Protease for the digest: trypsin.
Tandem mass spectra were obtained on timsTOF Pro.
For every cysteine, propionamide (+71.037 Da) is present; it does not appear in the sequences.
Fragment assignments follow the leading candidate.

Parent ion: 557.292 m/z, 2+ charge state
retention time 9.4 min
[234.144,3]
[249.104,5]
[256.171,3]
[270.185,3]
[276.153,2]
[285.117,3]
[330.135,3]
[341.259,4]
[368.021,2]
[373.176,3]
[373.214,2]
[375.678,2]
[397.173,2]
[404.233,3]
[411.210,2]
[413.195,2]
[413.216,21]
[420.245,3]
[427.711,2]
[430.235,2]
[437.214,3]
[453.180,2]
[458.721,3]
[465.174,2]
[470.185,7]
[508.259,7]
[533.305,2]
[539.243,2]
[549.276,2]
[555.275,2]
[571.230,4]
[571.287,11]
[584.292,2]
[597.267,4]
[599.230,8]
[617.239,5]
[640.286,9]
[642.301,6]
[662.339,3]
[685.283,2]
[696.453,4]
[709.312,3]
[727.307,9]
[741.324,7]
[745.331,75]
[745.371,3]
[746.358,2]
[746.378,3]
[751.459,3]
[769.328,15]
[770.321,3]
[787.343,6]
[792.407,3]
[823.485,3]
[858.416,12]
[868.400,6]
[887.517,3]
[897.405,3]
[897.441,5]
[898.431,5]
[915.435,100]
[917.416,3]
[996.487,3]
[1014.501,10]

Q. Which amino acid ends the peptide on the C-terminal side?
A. Lysine (K).

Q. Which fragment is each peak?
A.
* 276.153 = y(2) +EK
* 413.216 = y(3) +H
* 571.287 = y(5) +GT
* 745.331 = y(6) +C
* 858.416 = y(7) +I
* 915.435 = y(8) +G
* 1014.501 = y(9) +V
* 256.171 = b(3) +VVG
* 727.307 = y(6)-H2O
* 897.441 = y(8)-H2O
* 996.487 = y(9)-H2O
* 470.185 = internal CGTH

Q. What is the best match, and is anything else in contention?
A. VVGICGTHEK
Conf.: very high